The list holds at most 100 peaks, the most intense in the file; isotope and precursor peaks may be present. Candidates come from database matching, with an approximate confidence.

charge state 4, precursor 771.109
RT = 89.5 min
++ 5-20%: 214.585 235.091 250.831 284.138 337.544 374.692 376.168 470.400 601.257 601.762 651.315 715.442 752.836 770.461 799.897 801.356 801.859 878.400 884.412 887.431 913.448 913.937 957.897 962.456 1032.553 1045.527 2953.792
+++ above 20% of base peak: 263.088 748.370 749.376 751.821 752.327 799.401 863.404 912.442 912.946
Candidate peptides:
1) GHFGEHAFGFNVSDVATAGAFVDPSNQFR, 90%
PTMs: none; Elemental formula: C139H193N39O42; Cleavages seen: 7 of 28; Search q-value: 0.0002; Protein match: PorV/PorQ family protein (NITMOv2_2288, A0A0K2GCV8); Protein positions: 121-149; Species: Nitrospira moscoviensis; Precursor neutral mass: 3080.407 Da; Stretches of unproven order: G1-N11, V12-D14, A16-F21, S25-R29
Matched peaks: 374.692: y6++; 601.257: b11++; 601.762: b11++ 13C; 651.315: y5+; 748.370: y6+; 749.376: y6+ 13C; 751.821: b14++; 752.327: b14++ 13C; 752.836: b14++ 13C2; 801.356: b15++; 801.859: b15++ 13C; 863.404: y7+; 878.400: b17-H2O++; 962.456: y8+

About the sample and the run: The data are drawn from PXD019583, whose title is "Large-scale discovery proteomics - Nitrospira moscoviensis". Derived from Nitrospira moscoviensis. Recorded for this sample: run type: fraction series; strain: M-1; genome: NZ_CP011801.1; material: cells; medium: NOB mineral salts medium with nitrite; setting: membrane bioreactor, steady state; extract: soluble protein fraction, high pH reversed-phase fractionated; fraction: high pH fraction 7. Proteins were digested with trypsin. Note that the instrument was Q Exactive.